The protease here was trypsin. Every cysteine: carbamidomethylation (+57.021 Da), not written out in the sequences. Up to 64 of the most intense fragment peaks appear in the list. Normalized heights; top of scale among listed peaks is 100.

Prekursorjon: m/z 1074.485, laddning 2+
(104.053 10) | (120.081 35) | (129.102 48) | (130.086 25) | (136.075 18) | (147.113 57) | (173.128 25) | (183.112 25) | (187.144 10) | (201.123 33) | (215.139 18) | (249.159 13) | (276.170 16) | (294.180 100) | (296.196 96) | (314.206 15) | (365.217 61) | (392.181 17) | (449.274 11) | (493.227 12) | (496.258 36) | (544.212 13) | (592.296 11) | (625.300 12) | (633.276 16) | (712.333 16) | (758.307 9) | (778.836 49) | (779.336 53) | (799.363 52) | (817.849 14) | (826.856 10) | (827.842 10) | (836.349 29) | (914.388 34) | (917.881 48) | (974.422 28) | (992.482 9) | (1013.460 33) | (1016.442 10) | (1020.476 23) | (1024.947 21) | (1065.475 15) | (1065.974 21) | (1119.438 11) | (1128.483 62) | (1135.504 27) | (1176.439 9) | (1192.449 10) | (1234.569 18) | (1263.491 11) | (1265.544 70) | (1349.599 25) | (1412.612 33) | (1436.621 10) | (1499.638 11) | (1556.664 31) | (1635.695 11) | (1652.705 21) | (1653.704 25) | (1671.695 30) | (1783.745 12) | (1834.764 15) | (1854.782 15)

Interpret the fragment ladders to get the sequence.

Charge 2+ and m/z 1074.485 put the neutral mass of the precursor at 2146.955 Da.

Starting from water plus a proton (19.018), the y series reads from the C-terminus:
y1 147.113: +128.095 = K
y2 294.180: +147.067 = F
y3 365.217: +71.037 = A
y4 496.258: +131.041 = M
y5 625.300: +129.042 = E
y6 712.333: +87.033 = S
y7 799.363: +87.030 = S
y8 914.388: +115.025 = D
y9 1013.460: +99.072 = V
y10 1128.483: +115.023 = D
y11 1265.544: +137.061 = H
y12 1412.612: +147.068 = F
y13 1499.638: +87.026 = S
y14 1556.664: +57.026 = G
y15 1671.695: +115.031 = D
y16 1834.764: +163.069 = Y
Remainder from the last y ion to MH+: 313.20 = a gap that this step does not resolve

b ladder as read from the N-terminus, with a proton (1.007) as the base:
b2 201.123: +200.116 = perhaps L/I + S, or T + V (order unknown)
b3 314.206: +113.083 = L/I
b5 592.296: +278.090 = perhaps D + Y, or F + M, or M + M(+15.99) (order unknown)
b 1020.476: +428.180 = a gap that this step does not resolve
b 1135.504: +115.028 = D
b 1234.569: +99.065 = V
b 1349.599: +115.030 = D
b 1436.621: +87.022 = S
b 1652.705: +216.084 = perhaps D + T, or E + S (order unknown)
b 1783.745: +131.040 = M
b 1854.782: +71.037 = A
(MH+ - H2O) less the final b ion: 275.17 = perhaps F + K (order unknown)

What the steps support is [200.116 Da]LYDGSFHDVDSSEMAFK; they leave the rest open. Any L could be I.

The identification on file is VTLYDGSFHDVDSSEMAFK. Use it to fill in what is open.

Gap 200.116 -> VT (200.116)
Whole peptide: calculated 2146.952 Da, measured 2146.955.

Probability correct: 0.99
Marked peaks: y2 at 294.180; b3-H2O at 296.196; y11 at 1265.544; y10 at 1128.483; y3 at 365.217; y1 at 147.113; y14²⁺ isotope at 779.336; y7 at 799.363; y14²⁺ at 778.836; y16²⁺ at 917.881; y1-H2O at 129.102; y4 at 496.258; imm F at 120.081; y8 at 914.388; b2 at 201.123; y12 at 1412.612; y9 at 1013.460; y14 at 1556.664; y15 at 1671.695; y15²⁺ at 836.349; y17²⁺ at 974.422; b10 at 1135.504; a2 at 173.128; b2-H2O at 183.112; y1-NH3 at 130.086; b15 isotope at 1653.704; b12 at 1349.599; b9 at 1020.476; parent-NH3²⁺ at 1065.974; y18²⁺ at 1024.947; b15 at 1652.705; int(TL) at 215.139; imm Y at 136.075; b11 at 1234.569; int(LYD) at 392.181; y6 at 712.333; y11²⁺ at 633.276; y2-H2O at 276.170; y16 at 1834.764; b17 at 1854.782; parent-H2O²⁺ at 1065.475; b3 at 314.206; b15-H2O²⁺ at 817.849; b16 at 1783.745; y5 at 625.300; int(TLYD) at 493.227; y13 at 1499.638; b5 at 592.296; int(TL-CO) at 187.144; imm M at 104.053; y15-NH3²⁺ at 827.842; y18-NH3²⁺ at 1016.442; b13 at 1436.621; b15²⁺ at 826.856; a9 at 992.482